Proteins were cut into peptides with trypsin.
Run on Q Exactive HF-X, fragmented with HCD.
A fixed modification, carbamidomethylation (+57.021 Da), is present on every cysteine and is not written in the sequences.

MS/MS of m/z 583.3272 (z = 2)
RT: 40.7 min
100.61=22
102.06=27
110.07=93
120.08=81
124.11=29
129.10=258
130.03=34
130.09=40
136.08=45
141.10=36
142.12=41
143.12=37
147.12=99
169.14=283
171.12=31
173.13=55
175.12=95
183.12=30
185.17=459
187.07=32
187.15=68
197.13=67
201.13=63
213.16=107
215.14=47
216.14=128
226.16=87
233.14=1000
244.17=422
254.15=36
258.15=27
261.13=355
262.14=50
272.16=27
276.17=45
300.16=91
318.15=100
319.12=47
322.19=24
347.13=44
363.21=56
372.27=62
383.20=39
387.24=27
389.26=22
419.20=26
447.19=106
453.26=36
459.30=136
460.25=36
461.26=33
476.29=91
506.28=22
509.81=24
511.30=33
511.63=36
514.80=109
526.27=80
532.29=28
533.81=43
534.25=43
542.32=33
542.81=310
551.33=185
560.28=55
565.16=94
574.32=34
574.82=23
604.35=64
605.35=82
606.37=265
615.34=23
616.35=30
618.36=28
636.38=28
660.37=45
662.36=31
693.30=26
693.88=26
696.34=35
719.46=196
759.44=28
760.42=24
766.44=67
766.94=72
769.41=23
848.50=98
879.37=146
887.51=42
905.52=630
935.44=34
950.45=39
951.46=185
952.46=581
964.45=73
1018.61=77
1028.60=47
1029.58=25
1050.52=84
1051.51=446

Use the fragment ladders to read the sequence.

The uncharged mass of the precursor at m/z 583.3272 (2+) is 1164.640 Da.

Take water plus a proton (19.018) as the start and read the y series from the C-terminus:
y1 147.12: +128.10 = K
y2 244.17: +97.05 = P
y3 372.27: +128.10 = K
y4 459.30: +87.03 = S
y5 606.37: +147.07 = F
y6 719.46: +113.09 = L/I
y7 848.50: +129.04 = E
y8 905.52: +57.02 = G
y9 1018.61: +113.09 = L/I
Delta mass, final y ion to intact peptide (MH+): 147.04 = M(+15.99)

Starting from a proton (1.007), the b series reads from the N-terminus:
b2 261.13: +260.12 = maybe L/I + M(+15.99), or P + Y; order not shown
b3 318.15: +57.02 = G
b5 560.28: +242.13 = maybe E + L/I, or K + N; order not shown

matched_peptide = M[+15.9949]LGELFSKPK; calculated_mass = 1164.621 Da. Telling L from I takes more than these masses.

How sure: confident
What each peak is: E immonium 102.06 | F immonium 120.08 | y(1)-H2O 129.10 | y(1)-NH3 130.09 | y(1) 147.12 | b(2)-CH4SO 197.13 | y(2)-H2O 226.16 | a(2) 233.14 | y(2) 244.17 | b(3)-CH4SO 254.15 | b(2) 261.13 | int. LGE 300.16 | b(3) 318.15 | int. FSK 363.21 | y(3) 372.27 | b(4)-CH4SO 383.20 | y(8)++ 453.26 | y(4) 459.30 | int. LFSK 476.29 | y(9)++ 509.81 | a(5) 532.29 | precursor-CH4SO++ 551.33 | b(5) 560.28 | precursor-H2O++ 574.32 | y(5) 606.37 | y(6) 719.46 | y(7) 848.50 | y(8)-H2O 887.51 | y(8) 905.52 | y(9) 1018.61